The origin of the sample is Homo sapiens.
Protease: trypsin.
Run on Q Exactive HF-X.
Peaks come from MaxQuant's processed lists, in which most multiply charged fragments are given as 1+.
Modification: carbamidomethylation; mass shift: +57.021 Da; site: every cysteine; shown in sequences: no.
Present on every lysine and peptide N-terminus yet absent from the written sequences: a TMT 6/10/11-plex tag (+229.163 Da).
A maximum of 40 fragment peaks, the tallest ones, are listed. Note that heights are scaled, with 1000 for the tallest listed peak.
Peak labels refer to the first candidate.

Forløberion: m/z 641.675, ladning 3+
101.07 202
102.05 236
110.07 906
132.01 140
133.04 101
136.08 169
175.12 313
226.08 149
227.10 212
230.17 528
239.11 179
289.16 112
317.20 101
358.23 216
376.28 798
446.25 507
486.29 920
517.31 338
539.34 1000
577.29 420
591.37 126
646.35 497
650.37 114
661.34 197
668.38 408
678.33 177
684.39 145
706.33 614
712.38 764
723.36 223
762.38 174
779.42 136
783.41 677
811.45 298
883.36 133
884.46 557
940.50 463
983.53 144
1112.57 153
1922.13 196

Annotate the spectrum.
mz,ion
175.12,y_1 +R
517.31,y_4 +TLQ
646.35,y_5 +E
783.41,y_6 +H
884.46,y_7 +T
983.53,y_8 +V
1112.57,y_9 +E
358.23,b_1 +Q
486.29,b_2 +Q
712.38,b_4 +PE
811.45,b_5 +V
940.50,b_6 +E
684.39,a_4
227.10,internal PE
239.11,internal TH
101.07,imm. Q
102.05,imm. E
110.07,imm. H
230.17,cleaved tag

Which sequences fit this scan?
  QQPEVEVTHETLQR - almost certain